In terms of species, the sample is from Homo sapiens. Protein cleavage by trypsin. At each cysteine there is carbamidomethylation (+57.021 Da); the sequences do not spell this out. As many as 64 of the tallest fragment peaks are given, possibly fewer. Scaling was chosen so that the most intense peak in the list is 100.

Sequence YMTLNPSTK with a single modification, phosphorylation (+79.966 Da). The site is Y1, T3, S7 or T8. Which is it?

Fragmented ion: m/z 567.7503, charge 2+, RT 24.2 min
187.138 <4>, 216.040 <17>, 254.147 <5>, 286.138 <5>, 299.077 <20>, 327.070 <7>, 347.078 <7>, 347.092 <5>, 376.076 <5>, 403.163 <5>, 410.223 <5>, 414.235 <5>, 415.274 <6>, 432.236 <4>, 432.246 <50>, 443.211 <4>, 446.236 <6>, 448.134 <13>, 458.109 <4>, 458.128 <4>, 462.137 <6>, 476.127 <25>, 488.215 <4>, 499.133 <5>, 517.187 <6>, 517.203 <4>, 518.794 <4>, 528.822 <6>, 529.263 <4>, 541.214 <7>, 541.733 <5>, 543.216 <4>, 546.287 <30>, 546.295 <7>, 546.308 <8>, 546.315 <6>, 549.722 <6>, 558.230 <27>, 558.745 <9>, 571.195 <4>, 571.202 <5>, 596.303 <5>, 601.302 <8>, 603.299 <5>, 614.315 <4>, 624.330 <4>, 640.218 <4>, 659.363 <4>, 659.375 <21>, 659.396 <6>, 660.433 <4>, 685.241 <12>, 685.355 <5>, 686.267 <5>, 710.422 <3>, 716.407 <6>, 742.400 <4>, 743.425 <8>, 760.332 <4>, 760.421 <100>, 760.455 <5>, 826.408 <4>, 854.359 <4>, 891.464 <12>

The modification resides on Y1; written in full, Y(ph)MTLNPSTK. Putting the modification on Y1 matches y8^2+ at 446.236, y7 at 760.421 and y8 at 891.464; putting it on T3 does not. There is a fit between y4 at 432.246, y5 at 546.287 and y7 at 760.421 and Y1, and none between y4 at 432.246, y5 at 546.287 and y7 at 760.421 and S7. A modification at Y1 accounts for y4 at 432.246, y5 at 546.287 and y7 at 760.421, whereas one at T8 does not.

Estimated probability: 0.99
Interpreted peaks:
a1 216.040
y4-H2O 414.235
y4 432.246
y8^2+ 446.236
a3 448.134
b3 476.127
y5-NH3 529.263
y5 546.287
precursor-H2O^2+ 558.745
b4-H2O 571.195
y6 659.375
b5-H2O 685.241
y7 760.421
y8 891.464